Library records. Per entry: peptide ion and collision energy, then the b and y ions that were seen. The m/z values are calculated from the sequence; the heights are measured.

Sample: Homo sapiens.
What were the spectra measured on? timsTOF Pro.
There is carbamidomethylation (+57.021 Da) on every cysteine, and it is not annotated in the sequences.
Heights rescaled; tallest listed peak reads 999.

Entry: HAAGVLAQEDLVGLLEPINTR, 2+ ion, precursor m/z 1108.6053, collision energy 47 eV
549.314 724 b6
600.346 458 y5
620.352 458 b7
729.389 760 y6
842.473 275 y7
1012.579 999 y9
1374.738 486 b14

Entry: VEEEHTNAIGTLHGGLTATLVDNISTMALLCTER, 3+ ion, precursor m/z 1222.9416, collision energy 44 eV
565.240 627 y4
791.408 372 y6
862.445 510 y7
1023.474 452 b9
1072.553 605 b21²⁺
1243.641 795 y23²⁺
1287.146 999 b25²⁺
1294.649 547 y11
1403.190 554 b27²⁺
1408.692 481 y12

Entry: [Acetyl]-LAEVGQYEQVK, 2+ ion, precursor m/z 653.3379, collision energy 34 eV
374.240 390 y3
851.426 367 y7
932.436 999 b8
950.494 344 y8
1079.537 451 y9

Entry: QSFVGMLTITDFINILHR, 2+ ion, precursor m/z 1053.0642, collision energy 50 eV
363.166 771 b3
425.262 517 y3
519.256 701 b5
538.346 798 y4
652.389 412 y5
765.473 771 y6
864.428 999 b8
912.541 508 y7
1128.616 736 y9
1241.700 535 y10
1342.748 517 y11